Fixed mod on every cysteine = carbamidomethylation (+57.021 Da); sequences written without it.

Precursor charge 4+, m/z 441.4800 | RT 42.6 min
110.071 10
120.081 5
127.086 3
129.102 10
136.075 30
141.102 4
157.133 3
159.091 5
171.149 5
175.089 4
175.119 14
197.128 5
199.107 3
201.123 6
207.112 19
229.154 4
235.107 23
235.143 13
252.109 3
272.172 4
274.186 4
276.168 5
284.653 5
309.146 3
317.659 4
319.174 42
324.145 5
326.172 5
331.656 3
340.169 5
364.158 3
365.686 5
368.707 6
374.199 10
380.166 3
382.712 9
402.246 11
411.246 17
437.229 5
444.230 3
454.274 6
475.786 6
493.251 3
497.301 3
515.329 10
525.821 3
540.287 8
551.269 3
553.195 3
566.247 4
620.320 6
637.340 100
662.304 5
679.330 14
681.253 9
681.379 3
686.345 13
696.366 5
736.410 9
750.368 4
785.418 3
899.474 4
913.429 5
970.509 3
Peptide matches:
  LWHNQIAYVPEHVR via the M+1 peak (probable)
Molecular formula: C82H120N24O20 | Share of listed intensity explained: 67% | Source protein: Volume-regulated anion channel subunit LRRC8E (LRRC8E, Q6NSJ5) | Organism: Homo sapiens | Observed mass: 1761.891 Da (M+1 peak)
Fragment annotation:
110.071  imm. H
136.075  imm. Y
159.091  imm. W
175.119  y1
197.128  internal-VP
207.112  internal-AY-CO
235.107  internal-AY
252.109  internal-HN
272.172  a2
274.186  y2
319.174  y5++
324.145  internal-WH
326.172  internal-VPE
331.656  b5-NH3++
340.169  b5++
364.158  internal-PEH
368.707  y6++
380.166  internal-HNQ
411.246  y3
437.229  b3
493.251  internal-HNQI
540.287  y4
551.269  b4
566.247  internal-WHNQ
620.320  y5-NH3
637.340  y5
662.304  b5-NH3
679.330  b5
736.410  y6
899.474  y7
970.509  y8

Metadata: The sample material stems from Homo sapiens. The peptides result from digestion with trypsin. The fragmentation method was HCD.